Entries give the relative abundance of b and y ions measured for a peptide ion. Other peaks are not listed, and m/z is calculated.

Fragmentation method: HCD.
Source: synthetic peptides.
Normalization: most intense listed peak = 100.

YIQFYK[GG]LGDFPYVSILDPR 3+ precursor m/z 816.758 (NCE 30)
175.119, Intensität 3 "y1"
272.172, Intensität 100 "y2"
277.155, Intensität 8 "b2"
387.199, Intensität 3 "y3"
405.213, Intensität 13 "b3"
500.283, Intensität 5 "y4"
530.295, Intensität 6 "y9++"
552.282, Intensität 4 "b4"
613.367, Intensität 5 "y5"
700.399, Intensität 26 "y6"
715.345, Intensität 3 "b5"
799.467, Intensität 14 "y7"
867.465, Intensität 2 "y14++"
948.996, Intensität 1 "y15++"
957.483, Intensität 2 "b6"
962.531, Intensität 8 "y8"
1022.531, Intensität 1 "y16++"
1059.583, Intensität 19 "y9"
1070.567, Intensität 3 "b7"
1206.652, Intensität 3 "y10"
1242.615, Intensität 1 "b9"
1321.679, Intensität 1 "y11"
1378.700, Intensität 4 "y12"
1389.684, Intensität 3 "b10"
1491.784, Intensität 2 "y13"

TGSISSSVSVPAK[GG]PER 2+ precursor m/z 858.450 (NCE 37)
159.076, Intensität 11 "b2"
175.119, Intensität 13 "y1"
246.108, Intensität 24 "b3"
359.193, Intensität 2 "b4"
401.214, Intensität 19 "y3"
446.225, Intensität 3 "b5"
643.352, Intensität 5 "y4"
714.389, Intensität 4 "y5"
811.442, Intensität 100 "y6"
910.510, Intensität 16 "y7"
997.543, Intensität 56 "y8"
1096.611, Intensität 22 "y9"
1183.643, Intensität 23 "y10"
1270.675, Intensität 24 "y11"
1357.707, Intensität 35 "y12"
1470.791, Intensität 2 "y13"

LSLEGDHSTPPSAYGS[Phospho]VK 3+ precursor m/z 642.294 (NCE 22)
147.113, Intensität 1 "y1"
201.123, Intensität 12 "b2"
443.250, Intensität 3 "b4"
444.697, Intensität 3 "y8++"
470.722, Intensität 4 "b9++"
493.223, Intensität 100 "y9++"
519.249, Intensität 4 "b10++"
567.775, Intensität 1 "b11++"
611.291, Intensität 1 "b12++"
633.264, Intensität 13 "y5"
655.792, Intensität 1 "y12++"
704.302, Intensität 4 "y6"
741.817, Intensität 13 "y14++"
791.333, Intensität 7 "y7"
806.338, Intensität 15 "y15++"
839.389, Intensität 1 "b8"
862.880, Intensität 41 "y16++"
888.386, Intensität 20 "y8"
906.396, Intensität 29 "y17++"
940.437, Intensität 35 "b9"
985.439, Intensität 9 "y9"

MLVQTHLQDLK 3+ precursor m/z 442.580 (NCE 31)
147.113, Intensität 48 "y1"
245.132, Intensität 32 "b2"
260.197, Intensität 100 "y2"
344.200, Intensität 2 "b3"
375.224, Intensität 9 "y3"
377.216, Intensität 8 "y6++"
427.740, Intensität 12 "y7++"
491.769, Intensität 14 "y8++"
503.282, Intensität 17 "y4"
541.304, Intensität 52 "y9++"
590.313, Intensität 2 "b10++"
597.846, Intensität 25 "y10++"
616.366, Intensität 26 "y5"
753.425, Intensität 25 "y6"
854.473, Intensität 49 "y7"
982.532, Intensität 15 "y8"
1066.535, Intensität 1 "b9"
1081.600, Intensität 1 "y9"